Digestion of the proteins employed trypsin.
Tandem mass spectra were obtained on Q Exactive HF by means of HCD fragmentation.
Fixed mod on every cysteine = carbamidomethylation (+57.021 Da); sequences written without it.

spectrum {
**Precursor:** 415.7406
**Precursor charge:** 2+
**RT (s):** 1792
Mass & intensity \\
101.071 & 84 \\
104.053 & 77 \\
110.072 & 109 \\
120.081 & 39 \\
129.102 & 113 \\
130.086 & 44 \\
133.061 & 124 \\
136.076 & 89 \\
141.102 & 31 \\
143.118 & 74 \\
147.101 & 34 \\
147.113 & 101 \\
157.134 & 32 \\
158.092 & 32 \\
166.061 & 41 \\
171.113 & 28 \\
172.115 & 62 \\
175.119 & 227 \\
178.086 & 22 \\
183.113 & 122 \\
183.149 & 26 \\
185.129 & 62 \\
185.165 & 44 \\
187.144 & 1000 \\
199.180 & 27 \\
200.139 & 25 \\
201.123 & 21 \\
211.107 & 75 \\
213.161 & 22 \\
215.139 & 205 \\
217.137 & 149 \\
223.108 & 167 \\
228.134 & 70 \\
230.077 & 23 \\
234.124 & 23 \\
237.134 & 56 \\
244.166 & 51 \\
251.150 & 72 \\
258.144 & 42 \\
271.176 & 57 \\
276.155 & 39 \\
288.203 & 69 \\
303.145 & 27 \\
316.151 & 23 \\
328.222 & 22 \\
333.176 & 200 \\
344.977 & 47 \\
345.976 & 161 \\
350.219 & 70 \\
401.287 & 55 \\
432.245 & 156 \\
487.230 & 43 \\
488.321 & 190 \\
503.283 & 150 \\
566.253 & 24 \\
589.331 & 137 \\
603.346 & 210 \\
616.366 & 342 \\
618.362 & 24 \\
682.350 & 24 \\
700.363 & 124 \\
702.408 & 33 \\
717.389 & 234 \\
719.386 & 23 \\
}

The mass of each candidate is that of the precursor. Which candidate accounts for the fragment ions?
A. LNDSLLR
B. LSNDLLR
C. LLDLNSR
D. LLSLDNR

A

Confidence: secure, 99%
Labelled peaks: 717.389 = y6 | 175.119 = y1 | 603.346 = y5 | 488.321 = y4 | 700.363 = y6-NH3 | 211.107 = b2-NH3 | 228.134 = b2 | 288.203 = y2 | 271.176 = y2-NH3 | 401.287 = y3 | 158.092 = y1-NH3 | 200.139 = a2 | 316.151 = internal-DSL
Looks chimeric with: TLLAVGEK, charge 2, m/z 415.75; its peaks: 147.113 = y1 | 215.139 = b2 | 276.155 = y2 | 328.222 = b3 | 333.176 = y3 | 432.245 = y4 | 503.283 = y5 | 616.366 = y6